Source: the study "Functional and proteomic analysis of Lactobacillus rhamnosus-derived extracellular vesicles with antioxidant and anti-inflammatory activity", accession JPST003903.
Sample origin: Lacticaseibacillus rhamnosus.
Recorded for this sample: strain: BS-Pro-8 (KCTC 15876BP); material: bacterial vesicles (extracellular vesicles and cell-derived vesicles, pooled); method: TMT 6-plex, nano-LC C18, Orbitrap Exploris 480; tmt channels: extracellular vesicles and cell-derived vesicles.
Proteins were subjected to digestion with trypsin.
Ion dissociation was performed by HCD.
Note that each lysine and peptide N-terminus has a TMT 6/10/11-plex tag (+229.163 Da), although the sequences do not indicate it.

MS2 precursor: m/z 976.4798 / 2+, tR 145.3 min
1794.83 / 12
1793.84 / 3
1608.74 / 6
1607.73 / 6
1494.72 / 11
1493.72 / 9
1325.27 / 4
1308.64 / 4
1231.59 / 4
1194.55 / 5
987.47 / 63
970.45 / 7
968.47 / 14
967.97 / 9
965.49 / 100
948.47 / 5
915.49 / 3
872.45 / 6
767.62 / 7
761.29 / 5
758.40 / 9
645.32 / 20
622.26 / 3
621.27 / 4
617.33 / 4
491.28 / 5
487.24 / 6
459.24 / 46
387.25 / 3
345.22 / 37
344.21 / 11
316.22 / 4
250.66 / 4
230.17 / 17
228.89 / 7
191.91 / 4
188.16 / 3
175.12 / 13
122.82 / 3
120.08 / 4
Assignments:
y1 +R 175.12
y3 +LG 345.22
y8 965.49
y10 +ND 1194.55
y12 +WL 1493.72
y13 +D 1608.74
b1 +N 344.21
b2 +D 459.24
b3 +W 645.32
b4 +L 758.40
b5 +N 872.45
b6 +D 987.47
b8 +PF 1231.59
b11 +FND 1607.73
y8-NH3 948.47
b6-NH3 970.45
a1 316.22
a3 617.33
prec-NH3²⁺ 967.97
PFFND internal 621.27
immonium F 120.08
tag ion 230.17
prec-NH3²⁺ 13C 968.47
y12 13C 1494.72
Ranked matches:
1. NDWLNDPFFNDLGR - 99%
Modified residues: only the fixed ones
Elemental formula: C86[13C]4H127N22[15N]O26
Monoisotopic mass: 1950.9427 Da
Precursor error: +1.2 ppm
Share of listed intensity explained: 84%
Backbone bonds with an ion: 9 of 13
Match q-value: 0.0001
Order taken from the database: P7-F8, F9-D11, L12-G13